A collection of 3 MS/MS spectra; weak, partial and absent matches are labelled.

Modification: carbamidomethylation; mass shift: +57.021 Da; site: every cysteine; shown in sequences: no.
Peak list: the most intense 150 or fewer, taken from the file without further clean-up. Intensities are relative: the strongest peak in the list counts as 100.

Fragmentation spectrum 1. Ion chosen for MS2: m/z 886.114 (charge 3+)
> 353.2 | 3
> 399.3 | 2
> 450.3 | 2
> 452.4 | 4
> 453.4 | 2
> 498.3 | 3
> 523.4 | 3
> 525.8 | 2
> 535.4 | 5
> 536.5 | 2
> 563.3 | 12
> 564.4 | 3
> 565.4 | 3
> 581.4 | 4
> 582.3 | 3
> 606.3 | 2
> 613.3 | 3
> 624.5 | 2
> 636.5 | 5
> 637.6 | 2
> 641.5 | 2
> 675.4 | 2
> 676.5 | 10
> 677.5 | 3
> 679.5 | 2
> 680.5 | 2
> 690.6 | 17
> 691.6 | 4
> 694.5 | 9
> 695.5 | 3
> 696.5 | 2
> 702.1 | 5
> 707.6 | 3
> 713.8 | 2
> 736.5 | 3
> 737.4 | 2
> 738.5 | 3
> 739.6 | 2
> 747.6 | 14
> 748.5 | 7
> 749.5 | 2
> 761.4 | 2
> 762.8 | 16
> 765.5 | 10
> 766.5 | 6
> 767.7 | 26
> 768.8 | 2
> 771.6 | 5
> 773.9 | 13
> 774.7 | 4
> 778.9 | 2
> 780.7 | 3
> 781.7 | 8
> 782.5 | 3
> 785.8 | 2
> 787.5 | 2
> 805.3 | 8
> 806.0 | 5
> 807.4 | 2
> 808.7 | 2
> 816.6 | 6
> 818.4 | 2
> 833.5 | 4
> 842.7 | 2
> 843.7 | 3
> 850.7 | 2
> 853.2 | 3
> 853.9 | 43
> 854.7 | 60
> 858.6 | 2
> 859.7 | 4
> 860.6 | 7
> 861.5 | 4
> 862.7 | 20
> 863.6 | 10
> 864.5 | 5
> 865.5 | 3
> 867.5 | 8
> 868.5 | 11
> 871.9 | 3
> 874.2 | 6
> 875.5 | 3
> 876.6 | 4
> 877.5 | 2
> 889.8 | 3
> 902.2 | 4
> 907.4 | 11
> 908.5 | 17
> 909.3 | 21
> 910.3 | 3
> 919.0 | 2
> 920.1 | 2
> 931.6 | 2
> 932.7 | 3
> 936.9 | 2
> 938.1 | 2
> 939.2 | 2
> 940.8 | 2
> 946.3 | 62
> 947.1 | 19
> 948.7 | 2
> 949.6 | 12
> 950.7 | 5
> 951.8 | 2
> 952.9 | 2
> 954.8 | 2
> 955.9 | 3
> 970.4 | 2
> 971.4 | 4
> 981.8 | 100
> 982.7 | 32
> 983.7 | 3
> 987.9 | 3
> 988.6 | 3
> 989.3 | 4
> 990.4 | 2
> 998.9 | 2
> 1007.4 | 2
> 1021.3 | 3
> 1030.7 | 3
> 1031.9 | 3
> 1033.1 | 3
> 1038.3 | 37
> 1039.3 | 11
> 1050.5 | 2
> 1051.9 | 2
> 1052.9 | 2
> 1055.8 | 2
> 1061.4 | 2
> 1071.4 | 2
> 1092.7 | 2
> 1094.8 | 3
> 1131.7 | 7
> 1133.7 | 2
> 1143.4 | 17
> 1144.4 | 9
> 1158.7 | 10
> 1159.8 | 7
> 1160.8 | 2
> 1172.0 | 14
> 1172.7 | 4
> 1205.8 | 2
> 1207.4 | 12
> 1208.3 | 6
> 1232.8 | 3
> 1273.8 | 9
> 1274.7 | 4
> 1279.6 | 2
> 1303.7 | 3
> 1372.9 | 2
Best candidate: ELAGPLLALAPDDAPAVTSRDEYDR selected as M+1 [near certain]
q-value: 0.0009 | Protein: S1 motif domain-containing protein (CHLRE_09g403182v5, A0A2K3DF59)
Marked peaks:
- y12++, 690.6
- y15++ +PDD, 853.9
- y17++ +LA, 946.3
- y18++ +A, 981.8
- y19++ +L, 1038.3
- y21++ +PL, 1143.4
- y21+++, 762.8
- y22++ +G, 1172.0
- y22+++, 781.7
- y23++ +A, 1207.4
- b7, 694.5
- b8 +A, 765.5
- b10 +LA, 949.6
- b6-H2O, 563.3
- b7-H2O, 676.5
- y13++ or b8-H2O, 747.6
- y14++ or y23+++, 805.3
- b6-H2O isotope, 564.4
- b7-H2O isotope, 677.5
- b7 isotope, 695.5
- b8 isotope, 766.5
- b10 isotope, 950.7

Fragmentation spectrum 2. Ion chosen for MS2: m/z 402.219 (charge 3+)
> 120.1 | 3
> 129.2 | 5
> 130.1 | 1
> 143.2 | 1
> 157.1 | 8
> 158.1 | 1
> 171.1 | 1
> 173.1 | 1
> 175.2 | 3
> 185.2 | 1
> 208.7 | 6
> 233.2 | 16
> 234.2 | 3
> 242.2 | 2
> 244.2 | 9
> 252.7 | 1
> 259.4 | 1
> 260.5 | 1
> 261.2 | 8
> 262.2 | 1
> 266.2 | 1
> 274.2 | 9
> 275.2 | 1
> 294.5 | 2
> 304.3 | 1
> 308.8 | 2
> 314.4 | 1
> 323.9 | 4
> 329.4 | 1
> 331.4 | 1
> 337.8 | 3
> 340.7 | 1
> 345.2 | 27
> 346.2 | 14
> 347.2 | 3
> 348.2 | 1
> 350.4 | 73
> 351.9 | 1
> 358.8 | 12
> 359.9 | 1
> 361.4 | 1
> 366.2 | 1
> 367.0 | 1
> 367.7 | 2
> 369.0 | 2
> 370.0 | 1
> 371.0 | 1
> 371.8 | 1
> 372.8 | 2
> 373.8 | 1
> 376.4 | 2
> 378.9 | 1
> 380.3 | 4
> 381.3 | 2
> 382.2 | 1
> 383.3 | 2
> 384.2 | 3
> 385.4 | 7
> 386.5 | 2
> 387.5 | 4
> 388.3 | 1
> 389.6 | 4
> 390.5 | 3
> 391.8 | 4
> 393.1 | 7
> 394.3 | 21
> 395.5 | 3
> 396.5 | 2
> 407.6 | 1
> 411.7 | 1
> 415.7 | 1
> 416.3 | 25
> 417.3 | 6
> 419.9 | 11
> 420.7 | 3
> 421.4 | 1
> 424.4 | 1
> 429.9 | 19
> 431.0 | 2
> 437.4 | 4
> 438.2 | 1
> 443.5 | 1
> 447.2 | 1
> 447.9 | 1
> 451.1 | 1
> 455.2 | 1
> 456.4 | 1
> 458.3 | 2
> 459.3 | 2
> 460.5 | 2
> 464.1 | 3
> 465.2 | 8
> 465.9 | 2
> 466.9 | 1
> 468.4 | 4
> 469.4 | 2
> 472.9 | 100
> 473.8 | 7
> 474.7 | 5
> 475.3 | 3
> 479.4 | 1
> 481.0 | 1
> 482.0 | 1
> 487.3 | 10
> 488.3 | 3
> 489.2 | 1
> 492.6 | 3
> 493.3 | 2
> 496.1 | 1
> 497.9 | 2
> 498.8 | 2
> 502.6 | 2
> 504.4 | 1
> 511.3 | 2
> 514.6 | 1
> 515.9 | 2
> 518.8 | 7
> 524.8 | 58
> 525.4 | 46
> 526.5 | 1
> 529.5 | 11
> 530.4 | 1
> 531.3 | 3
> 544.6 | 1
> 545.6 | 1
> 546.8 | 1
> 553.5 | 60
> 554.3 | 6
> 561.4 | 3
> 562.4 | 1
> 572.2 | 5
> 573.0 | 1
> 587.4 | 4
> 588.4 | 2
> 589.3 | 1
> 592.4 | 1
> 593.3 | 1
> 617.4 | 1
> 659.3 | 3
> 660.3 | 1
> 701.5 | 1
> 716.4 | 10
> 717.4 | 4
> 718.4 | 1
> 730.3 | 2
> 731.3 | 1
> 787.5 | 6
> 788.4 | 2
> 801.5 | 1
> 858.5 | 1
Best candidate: KLSEEEAAAVR selected as M+2 [near certain]
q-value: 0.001 | Protein: ubiquitinyl hydrolase 1 (CHLRE_07g336200v5, A0A2K3DKA3)
Marked peaks:
- y1 +R, 175.2
- y2 +V, 274.2
- y3 +A, 345.2
- y4 +A, 416.3
- y5 +A, 487.3
- y5++, 244.2
- y6++ +E, 308.8
- b5, 587.4
- b6 +E, 716.4
- b6++, 358.8
- b7 +A, 787.5
- b7++, 394.3
- b8++ +A, 429.9
- y1-H2O, 157.1
- y4 isotope, 417.3
- y5 isotope, 488.3
- b5 isotope, 588.4
- b6 isotope, 717.4
- b7 isotope, 788.4

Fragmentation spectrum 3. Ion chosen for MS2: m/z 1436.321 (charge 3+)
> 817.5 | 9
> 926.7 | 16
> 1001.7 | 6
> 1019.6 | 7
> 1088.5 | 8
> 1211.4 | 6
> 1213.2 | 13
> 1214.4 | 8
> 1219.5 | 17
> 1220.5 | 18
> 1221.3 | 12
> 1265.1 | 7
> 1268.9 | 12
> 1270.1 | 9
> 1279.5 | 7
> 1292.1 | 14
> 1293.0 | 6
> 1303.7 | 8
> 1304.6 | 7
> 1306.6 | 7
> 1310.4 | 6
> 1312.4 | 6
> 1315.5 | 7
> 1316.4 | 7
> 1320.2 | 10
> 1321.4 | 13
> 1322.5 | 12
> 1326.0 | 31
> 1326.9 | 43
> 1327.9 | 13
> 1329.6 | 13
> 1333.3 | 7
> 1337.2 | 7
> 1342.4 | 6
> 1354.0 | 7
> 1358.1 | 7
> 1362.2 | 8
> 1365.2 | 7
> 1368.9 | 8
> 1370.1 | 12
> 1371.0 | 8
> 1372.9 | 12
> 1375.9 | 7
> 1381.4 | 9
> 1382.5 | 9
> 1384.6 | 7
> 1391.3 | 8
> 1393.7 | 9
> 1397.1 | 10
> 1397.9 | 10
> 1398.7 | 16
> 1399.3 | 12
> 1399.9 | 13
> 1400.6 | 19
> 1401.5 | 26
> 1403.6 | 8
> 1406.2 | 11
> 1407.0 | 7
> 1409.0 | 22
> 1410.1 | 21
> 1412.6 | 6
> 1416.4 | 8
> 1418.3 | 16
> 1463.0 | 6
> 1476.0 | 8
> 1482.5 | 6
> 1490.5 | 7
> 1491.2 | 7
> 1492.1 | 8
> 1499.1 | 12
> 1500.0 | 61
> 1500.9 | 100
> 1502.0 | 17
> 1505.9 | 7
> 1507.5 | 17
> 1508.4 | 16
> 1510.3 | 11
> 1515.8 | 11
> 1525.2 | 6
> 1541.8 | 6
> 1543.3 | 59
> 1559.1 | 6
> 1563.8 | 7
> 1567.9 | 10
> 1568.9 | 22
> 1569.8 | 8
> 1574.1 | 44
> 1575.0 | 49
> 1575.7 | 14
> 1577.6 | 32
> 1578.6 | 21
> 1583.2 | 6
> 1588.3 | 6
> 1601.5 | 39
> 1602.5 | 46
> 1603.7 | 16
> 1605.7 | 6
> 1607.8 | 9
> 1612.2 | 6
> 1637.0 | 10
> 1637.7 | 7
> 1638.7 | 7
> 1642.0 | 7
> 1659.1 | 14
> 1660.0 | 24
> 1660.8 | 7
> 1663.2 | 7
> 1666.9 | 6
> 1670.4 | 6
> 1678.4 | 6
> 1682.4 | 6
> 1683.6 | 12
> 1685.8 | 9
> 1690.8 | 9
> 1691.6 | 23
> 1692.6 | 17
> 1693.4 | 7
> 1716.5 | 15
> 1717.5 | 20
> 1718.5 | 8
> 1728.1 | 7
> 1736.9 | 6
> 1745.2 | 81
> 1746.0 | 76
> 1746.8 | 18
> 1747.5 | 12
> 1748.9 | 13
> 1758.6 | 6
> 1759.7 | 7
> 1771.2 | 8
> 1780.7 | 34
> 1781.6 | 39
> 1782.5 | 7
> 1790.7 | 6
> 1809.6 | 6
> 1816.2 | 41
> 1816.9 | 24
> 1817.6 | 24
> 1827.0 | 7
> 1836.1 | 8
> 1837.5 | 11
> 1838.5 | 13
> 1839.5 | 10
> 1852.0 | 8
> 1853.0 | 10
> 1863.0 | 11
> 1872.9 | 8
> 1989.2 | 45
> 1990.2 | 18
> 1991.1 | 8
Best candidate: DLFDAIAAGDYPEWALMVQ[+0.9840]TMDPADEDKFDFDPLDVTK selected as M+1 [likely]
Marked peaks:
- y14, 1683.6
- y16 +PA, 1852.0
- y16++, 926.7
- y27++, 1577.6
- y28++ +Y, 1659.1
- y30++ +GD, 1745.2
- y31++ +A, 1780.7
- y32++ +A, 1816.2
- y33++ +I, 1872.9
- y37+++, 1397.9
- b8, 817.5
- b16, 1748.9
- y13 or y27-H2O++, 1568.9
- y16 isotope, 1853.0

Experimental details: The sample was sourced from Chlamydomonas reinhardtii. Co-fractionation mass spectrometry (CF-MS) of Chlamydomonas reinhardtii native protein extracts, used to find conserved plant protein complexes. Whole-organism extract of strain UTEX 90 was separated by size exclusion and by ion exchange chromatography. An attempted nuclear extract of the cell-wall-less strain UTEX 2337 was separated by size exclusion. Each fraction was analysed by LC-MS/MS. The sample: run type: fraction series; strain: UTEX 2337 (cell wall-less); material: whole cells; extract: nuclear extract (CelLytic PN kit); method: size exclusion fractionation (BioSep-SEC-s4000), Orbitrap Fusion; fraction: 27. Proteolysis: trypsin. Fragment masses are of low resolution, good to about 0.5 m/z.